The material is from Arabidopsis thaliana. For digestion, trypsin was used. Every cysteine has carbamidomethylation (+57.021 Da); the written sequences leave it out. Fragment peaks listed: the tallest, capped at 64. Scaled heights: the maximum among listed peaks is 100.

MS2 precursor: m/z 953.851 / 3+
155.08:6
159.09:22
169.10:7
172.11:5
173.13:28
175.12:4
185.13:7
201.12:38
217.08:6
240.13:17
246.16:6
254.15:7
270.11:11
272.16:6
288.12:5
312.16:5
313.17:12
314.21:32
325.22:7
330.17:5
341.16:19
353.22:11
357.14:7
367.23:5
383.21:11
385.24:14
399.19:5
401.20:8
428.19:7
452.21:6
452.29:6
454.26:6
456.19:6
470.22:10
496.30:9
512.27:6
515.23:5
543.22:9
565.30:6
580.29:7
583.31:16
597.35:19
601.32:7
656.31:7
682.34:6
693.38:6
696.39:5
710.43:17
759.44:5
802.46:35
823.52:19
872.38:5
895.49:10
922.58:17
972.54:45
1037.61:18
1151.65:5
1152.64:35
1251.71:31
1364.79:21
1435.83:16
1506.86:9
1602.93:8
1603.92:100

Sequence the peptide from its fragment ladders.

Neutral precursor mass: 2858.531 Da, from m/z 953.851 at charge 3+.

y-ion ladder, read starting at the C-terminus, from H2O plus a proton (19.018):
y1 175.12: +156.10 = R
y2 246.16: +71.04 = A
y3 383.21: +137.05 = H
y4 496.30: +113.09 = L/I
y5 597.35: +101.05 = T
y6 710.43: +113.08 = L/I
y7 823.52: +113.09 = L/I
y8 922.58: +99.06 = V
y9 1037.61: +115.03 = D
y10 1152.64: +115.03 = tentatively D
y11 1251.71: +99.07 = V
y12 1364.79: +113.08 = L/I
y13 1435.83: +71.04 = A
y14 1506.86: +71.03 = A
y15 1603.92: +97.06 = P
Spacing between the final y ion and MH+: 1255.62 = residues left unassigned

b ions in order from the N-terminus, measured from a proton (1.007):
b2 201.12: +200.11 = maybe L/I + S, or T + V; order not shown
b3 314.21: +113.09 = L/I
b4 385.24: +71.03 = A
b6 601.32: +216.08 = maybe D + T, or E + S; order not shown

From b 601.32, y 1603.92 and the neutral mass: 655.31 = residues left unassigned

Together the steps give [gap 200.11]LA[gap 216.08][gap 655.31]PAALV[gap 115.03]DVLLTLHAR, with each open stretch written as its mass. L = Leu or Ile.

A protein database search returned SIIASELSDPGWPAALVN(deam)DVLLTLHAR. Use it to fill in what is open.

SI weighs 200.116, for the gap of 200.11.
SE weighs 216.075, for the gap of 216.08.
LSDPGW weighs 655.297, for the gap of 655.31.
N(deam) weighs 115.027, for the gap of 115.03.
Total: 2858.518 Da calculated, 2858.531 Da from the precursor.

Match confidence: very high, 99%
Explained peaks: 175.12 y1 +R; 246.16 y2 +A; 383.21 y3 +H; 496.30 y4 +L; 597.35 y5 +T; 710.43 y6 +L; 823.52 y7 +L; 922.58 y8 +V; 1037.61 y9 +D; 1152.64 y10 +N(deam); 1251.71 y11 +V; 1364.79 y12 +L; 1435.83 y13 +A; 1506.86 y14 +A; 1603.92 y15 +P; 802.46 y15(2+); 895.49 y16(2+) +W; 972.54 y18(2+) +PG; 201.12 b2 +SI; 314.21 b3 +I; 385.24 b4 +A; 601.32 b6 +SE; 367.23 b4-18; 454.26 b5-18; 583.31 b6-18; 696.39 b7-18; 173.13 a2; 155.08 internal PG; 169.10 internal PA; 185.13 internal IA; 217.08 internal SE; 240.13 internal PAA; 254.15 internal IAS-18; 270.11 internal DPG; 272.16 internal IAS; 288.12 internal ASE; 312.16 internal SEL-18; 330.17 internal SEL; 341.16 internal PGW; 353.22 internal PAAL; 357.14 internal SDPG; 401.20 internal IASE; 452.29 internal PAALV; 456.19 internal DPGW; 580.29 internal PGWPAA; 159.09 immonium W